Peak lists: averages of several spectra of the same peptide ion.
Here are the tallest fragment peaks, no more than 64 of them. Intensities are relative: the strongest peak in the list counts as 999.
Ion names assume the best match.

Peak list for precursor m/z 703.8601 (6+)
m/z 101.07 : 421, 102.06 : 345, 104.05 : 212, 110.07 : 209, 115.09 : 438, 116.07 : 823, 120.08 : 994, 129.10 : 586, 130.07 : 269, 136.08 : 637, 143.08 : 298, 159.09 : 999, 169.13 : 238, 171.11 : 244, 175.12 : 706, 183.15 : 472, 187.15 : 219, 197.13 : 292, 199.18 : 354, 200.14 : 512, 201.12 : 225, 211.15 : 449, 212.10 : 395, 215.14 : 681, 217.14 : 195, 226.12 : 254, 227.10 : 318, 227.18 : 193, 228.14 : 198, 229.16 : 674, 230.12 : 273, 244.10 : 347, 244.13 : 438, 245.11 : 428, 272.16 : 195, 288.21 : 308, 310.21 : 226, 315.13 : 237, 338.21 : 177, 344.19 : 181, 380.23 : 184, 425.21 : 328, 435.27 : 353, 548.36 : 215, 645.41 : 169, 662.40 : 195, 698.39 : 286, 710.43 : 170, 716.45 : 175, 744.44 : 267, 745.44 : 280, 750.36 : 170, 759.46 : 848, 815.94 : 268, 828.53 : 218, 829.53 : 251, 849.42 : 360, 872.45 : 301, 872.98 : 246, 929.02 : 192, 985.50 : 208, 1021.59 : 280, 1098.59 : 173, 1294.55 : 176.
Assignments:
- 175.12: y1
- 288.21: y2
- 435.27: y3
- 548.36: y4
- 662.40: y5
- 759.46: y6
- 380.23: y6^2
- 815.94: y14^2
- 929.02: y16^2
- 143.08: b2
- 1294.55: b12
- 115.09: a2
- 230.12: a3
- 272.16: internal GTL
- 315.13: internal DQA
- 344.19: internal TLE
- 101.07: Q immonium
- 102.06: E immonium
- 120.08: F immonium
- 159.09: W immonium
Proposed peptide: AADTEDEAKFSEWVELLLDQALLAERGTLEDPNLFIR
Reliability: 90%
Mods: none; Calculated monoisotopic mass: 4217.1168 Da; From protein: Chaperone protein HtpG (htpG, P0A6Z3); Protein positions: 580-616; Species: Escherichia coli; Stretches of unproven order: D3-E12, W13-A21, A24-D31

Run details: The sample comes from Escherichia coli. Ion dissociation was performed by HCD.